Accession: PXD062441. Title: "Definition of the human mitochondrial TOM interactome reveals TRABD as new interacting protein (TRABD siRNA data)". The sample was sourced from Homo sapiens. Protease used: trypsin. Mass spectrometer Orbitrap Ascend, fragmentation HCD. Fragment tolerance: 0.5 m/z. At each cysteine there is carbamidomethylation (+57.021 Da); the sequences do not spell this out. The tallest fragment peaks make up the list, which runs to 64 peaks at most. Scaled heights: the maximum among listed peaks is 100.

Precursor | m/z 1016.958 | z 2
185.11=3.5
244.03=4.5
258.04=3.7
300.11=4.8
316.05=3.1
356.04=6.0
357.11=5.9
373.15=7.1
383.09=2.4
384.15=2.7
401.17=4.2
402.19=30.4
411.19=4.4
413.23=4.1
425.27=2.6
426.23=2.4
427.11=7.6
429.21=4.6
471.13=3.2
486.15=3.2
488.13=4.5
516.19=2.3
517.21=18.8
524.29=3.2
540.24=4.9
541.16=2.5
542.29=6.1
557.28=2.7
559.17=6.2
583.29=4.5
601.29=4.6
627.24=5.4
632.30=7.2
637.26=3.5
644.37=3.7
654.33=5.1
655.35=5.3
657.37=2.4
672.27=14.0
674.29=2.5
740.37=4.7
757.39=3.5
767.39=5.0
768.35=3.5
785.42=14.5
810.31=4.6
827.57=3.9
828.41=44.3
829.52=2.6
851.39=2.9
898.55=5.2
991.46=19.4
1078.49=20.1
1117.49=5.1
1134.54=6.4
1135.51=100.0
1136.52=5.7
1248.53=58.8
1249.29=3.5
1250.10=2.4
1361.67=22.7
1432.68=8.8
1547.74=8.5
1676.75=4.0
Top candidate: LDQEDALLGSYPVDDGCR(+10)
Match probability: 99%
Modified residues: a heavy SILAC label on R18
Chemical formula: C78[13C]6H131N19[15N]4O33S
Calculated monoisotopic mass: 2031.9083 Da
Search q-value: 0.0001
Source protein: Tubulin-folding cofactor B (TBCB, Q99426)
Protein positions: 67-84
Taxon: Homo sapiens
Measured neutral mass: 2031.901 Da
Order taken from the database: L1-Q3, P12-V13, G16-C17
Explained peaks:
185.11=3.5 = y1
244.03=4.5 = ?
258.04=3.7 = ?
300.11=4.8 = ?
316.05=3.1 = ?
356.04=6.0 = ?
357.11=5.9 = ?
373.15=7.1 = ?
383.09=2.4 = ?
384.15=2.7 = y3-18
401.17=4.2 = ?
402.19=30.4 = y3
411.19=4.4 = ?
413.23=4.1 = ?
425.27=2.6 = ?
426.23=2.4 = ?
427.11=7.6 = ?
429.21=4.6 = ?
471.13=3.2 = ?
486.15=3.2 = b4
488.13=4.5 = ?
516.19=2.3 = ?
517.21=18.8 = y4
524.29=3.2 = ?
540.24=4.9 = ?
541.16=2.5 = ?
542.29=6.1 = ?
557.28=2.7 = ?
559.17=6.2 = ?
583.29=4.5 = b5-18
601.29=4.6 = b5
627.24=5.4 = ?
632.30=7.2 = y5
637.26=3.5 = ?
644.37=3.7 = a6
654.33=5.1 = b6-18
655.35=5.3 = b6-17
657.37=2.4 = ?
672.27=14.0 = b6
674.29=2.5 = ?
740.37=4.7 = ?
757.39=3.5 = a7
767.39=5.0 = b7-18
768.35=3.5 = ?
785.42=14.5 = b7
810.31=4.6 = y7-18
827.57=3.9 = ?
828.41=44.3 = y7
829.52=2.6 = y7 isotope
851.39=2.9 = ?
898.55=5.2 = b8
991.46=19.4 = y8
1078.49=20.1 = y9
1117.49=5.1 = y10-18
1134.54=6.4 = ?
1135.51=100.0 = y10
1136.52=5.7 = y10 isotope
1248.53=58.8 = y11
1249.29=3.5 = ?
1250.10=2.4 = ?
1361.67=22.7 = y12
1432.68=8.8 = y13
1547.74=8.5 = y14
1676.75=4.0 = y15